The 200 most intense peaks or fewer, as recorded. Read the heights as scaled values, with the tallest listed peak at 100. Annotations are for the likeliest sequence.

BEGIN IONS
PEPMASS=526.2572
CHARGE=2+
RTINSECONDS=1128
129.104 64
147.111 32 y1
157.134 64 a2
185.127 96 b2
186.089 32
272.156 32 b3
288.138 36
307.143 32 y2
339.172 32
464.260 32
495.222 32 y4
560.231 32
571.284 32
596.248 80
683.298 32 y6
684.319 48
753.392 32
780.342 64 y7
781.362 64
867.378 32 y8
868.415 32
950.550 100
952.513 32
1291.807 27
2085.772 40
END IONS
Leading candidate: ALSPSTSTC[+57.0215]K
Estimated confidence: near certain
Formula: C42H74N12O17S; Precursor mass error: -1.6 ppm; Share of listed intensity explained: 37%; Cleavages seen: 6 of 9; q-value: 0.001; Precursor neutral mass: 1050.500 Da; Cleavage: one end was not made by the enzyme; Order taken from the database: A1-L2, S5-T6, S7-T8

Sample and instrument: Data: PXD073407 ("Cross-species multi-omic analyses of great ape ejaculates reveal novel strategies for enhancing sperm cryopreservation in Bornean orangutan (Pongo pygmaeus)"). Species in the dataset: Pan troglodytes and Pongo pygmaeus. Sample details: material: sperm cells. The digesting enzyme was trypsin. Instrument of acquisition: Orbitrap Fusion.